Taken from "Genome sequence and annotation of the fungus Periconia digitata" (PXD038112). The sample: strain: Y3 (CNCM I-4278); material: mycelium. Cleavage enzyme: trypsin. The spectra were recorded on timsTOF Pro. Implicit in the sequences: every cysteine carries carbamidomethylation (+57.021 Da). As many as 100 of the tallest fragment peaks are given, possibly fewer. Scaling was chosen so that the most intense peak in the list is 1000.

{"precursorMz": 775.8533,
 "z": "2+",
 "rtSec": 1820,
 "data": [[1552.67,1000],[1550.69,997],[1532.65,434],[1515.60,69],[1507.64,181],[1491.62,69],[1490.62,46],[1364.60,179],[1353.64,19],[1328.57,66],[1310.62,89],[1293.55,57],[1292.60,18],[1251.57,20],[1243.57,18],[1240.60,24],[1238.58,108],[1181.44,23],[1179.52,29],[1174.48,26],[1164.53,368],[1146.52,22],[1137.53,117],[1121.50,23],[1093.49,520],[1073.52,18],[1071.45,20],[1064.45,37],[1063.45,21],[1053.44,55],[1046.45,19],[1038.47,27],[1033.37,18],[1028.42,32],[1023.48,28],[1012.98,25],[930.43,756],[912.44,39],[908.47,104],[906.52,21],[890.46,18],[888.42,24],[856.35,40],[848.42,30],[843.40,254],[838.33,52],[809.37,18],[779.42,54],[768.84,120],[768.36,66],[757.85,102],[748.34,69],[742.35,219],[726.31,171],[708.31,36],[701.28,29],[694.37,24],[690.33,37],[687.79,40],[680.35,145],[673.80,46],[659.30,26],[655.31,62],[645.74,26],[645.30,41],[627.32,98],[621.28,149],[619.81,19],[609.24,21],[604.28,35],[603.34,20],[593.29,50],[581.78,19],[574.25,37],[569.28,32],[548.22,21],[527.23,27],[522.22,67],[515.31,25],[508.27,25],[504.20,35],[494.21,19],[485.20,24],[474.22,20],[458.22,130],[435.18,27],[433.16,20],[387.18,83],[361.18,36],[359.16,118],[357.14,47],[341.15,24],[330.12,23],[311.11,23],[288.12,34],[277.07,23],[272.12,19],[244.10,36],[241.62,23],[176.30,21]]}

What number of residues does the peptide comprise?
Length: 14 residues.

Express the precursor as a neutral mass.
1549.692 Da, found by subtracting 1.00728 from the m/z and multiplying the difference by 2.

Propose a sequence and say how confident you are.
VSAEAYSTDFFSAR - 99%

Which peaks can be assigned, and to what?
[(288.12, "int(SAE)"), (387.18, "b4"), (435.18, "int(AEAY)"), (458.22, "b5"), (574.25, "y10-17^2+"), (593.29, "a6"), (621.28, "b6"), (627.32, "y5"), (673.80, "y12-18^2+"), (708.31, "b7"), (726.31, "y13^2+"), (742.35, "y6"), (809.37, "b8"), (843.40, "y7"), (930.43, "y8"), (1053.44, "b10-18"), (1071.45, "b10"), (1093.49, "y9"), (1146.52, "y10-18"), (1164.53, "y10"), (1293.55, "y11"), (1364.60, "y12")]

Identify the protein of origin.
Maintenance of telomere capping protein 1 (PDIGIT_LOCUS10976, A0A9W4UKW3), residues 300 to 313.

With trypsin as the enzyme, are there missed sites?
The peptide contains none.

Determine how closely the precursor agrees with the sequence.
Referenced to the computed m/z of 775.8597, the error is -8.3 ppm.

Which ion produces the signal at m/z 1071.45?
m/z: 1071.45 | Ion: b10 | Description: the first 10 residues (VSAEAYSTDF), charge 1+